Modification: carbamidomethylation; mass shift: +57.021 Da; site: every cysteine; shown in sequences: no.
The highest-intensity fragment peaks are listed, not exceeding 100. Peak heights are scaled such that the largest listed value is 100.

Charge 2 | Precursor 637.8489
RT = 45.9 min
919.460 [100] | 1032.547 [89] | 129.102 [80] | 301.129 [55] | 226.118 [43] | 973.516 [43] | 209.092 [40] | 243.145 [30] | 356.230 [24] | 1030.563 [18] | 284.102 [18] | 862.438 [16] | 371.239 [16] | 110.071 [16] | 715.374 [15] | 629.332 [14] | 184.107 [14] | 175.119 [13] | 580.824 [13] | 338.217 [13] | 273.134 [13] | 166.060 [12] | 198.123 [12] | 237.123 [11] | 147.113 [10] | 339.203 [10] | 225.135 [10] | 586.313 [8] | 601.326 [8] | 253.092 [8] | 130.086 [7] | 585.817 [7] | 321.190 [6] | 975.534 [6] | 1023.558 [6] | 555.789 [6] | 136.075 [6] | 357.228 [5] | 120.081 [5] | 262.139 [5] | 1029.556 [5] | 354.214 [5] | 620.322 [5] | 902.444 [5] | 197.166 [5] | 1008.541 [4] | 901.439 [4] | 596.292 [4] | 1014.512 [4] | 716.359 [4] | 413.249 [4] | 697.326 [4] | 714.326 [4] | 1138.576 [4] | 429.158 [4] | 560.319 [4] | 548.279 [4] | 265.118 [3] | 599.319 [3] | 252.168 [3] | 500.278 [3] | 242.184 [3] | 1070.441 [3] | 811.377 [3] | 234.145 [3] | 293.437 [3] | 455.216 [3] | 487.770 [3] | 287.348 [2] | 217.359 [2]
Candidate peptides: {"NKLGFNTEPVR": "99%"}
Elemental formula: C56H91N17O17
Calculated mass: 1273.6779 Da
Intensity explained: 47%
Backbone bonds with an ion: 9 of 10
Protein match: Probable manganese-dependent inorganic pyrophosphatase (ppaC, A0ABM5M2X3)
Position in protein: 28-38
Fragment matches: 175.119 is y1, 371.239 is y3, 500.278 is y4, 601.326 is y5, 715.374 is y6, 862.438 is y7, 919.460 is y8, 1032.547 is y9, 580.824 is y10++, 243.145 is b2, 356.230 is b3, 413.249 is b4, 560.319 is b5, 354.214 is y3-NH3, 902.444 is y8-NH3, 225.135 is b2-H2O, 226.118 is b2-NH3, 338.217 is b3-H2O, 339.203 is b3-NH3, 629.332 is precursor-NH3++, 242.184 is KL internal, 120.081 is imm(F)

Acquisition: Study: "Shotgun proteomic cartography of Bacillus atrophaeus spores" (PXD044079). Organism of origin: Bacillus atrophaeus ATCC 9372. Recorded for this sample: strain: ATCC 9372; material: spores; extract: SDS-PAGE single band, trypsin digest. Digestion: trypsin. Measurements were performed with Q Exactive HF as the instrument.